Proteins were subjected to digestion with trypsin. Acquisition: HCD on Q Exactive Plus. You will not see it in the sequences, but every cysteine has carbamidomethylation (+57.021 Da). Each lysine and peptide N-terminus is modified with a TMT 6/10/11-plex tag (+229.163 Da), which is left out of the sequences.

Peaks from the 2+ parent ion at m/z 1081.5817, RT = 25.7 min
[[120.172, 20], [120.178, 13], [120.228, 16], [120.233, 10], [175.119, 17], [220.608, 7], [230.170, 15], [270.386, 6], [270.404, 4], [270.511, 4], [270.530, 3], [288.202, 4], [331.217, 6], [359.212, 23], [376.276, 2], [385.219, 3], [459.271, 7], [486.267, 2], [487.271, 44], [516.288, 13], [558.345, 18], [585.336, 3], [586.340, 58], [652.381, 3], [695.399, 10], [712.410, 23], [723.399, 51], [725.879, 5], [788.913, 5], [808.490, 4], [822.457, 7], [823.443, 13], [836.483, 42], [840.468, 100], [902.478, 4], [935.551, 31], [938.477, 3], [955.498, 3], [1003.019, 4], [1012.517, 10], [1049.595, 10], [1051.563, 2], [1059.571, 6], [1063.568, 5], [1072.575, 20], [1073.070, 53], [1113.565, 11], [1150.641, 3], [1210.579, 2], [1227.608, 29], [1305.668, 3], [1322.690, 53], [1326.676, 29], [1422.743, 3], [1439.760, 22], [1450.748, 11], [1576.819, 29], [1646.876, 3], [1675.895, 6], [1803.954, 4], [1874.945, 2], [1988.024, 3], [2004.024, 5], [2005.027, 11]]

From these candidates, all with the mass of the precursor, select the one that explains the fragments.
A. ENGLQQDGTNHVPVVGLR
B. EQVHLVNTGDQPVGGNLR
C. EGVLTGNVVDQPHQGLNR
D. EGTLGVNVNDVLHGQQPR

B
Count the b and y ions that match: 7 for A, 31 for B, 6 for C and 6 for D.

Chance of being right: 0.99
Fragment annotation:
mz,ion
175.119,y1
288.202,y2
459.271,y4
516.288,y5
712.410,y7
840.468,y8
955.498,y9
1012.517,y10
1113.565,y11
1227.608,y12
1326.676,y13
1439.760,y14
1576.819,y15
788.913,y15(2+)
1675.895,y16
1803.954,y17
902.478,y17(2+)
359.212,b1
487.271,b2
586.340,b3
723.399,b4
836.483,b5
935.551,b6
1049.595,b7
1150.641,b8
1322.690,b10
1450.748,b11
725.879,b11(2+)
1646.876,b13
1874.945,b16
1988.024,b17
385.219,y3-17
823.443,y8-17
938.477,y9-17
1210.579,y12-17
1422.743,y14-17
1305.668,b10-17
331.217,a1
558.345,a3
695.399,a4
808.490,a5
1072.575,p-18(2+)
1073.070,p-17(2+)
230.170,intact tag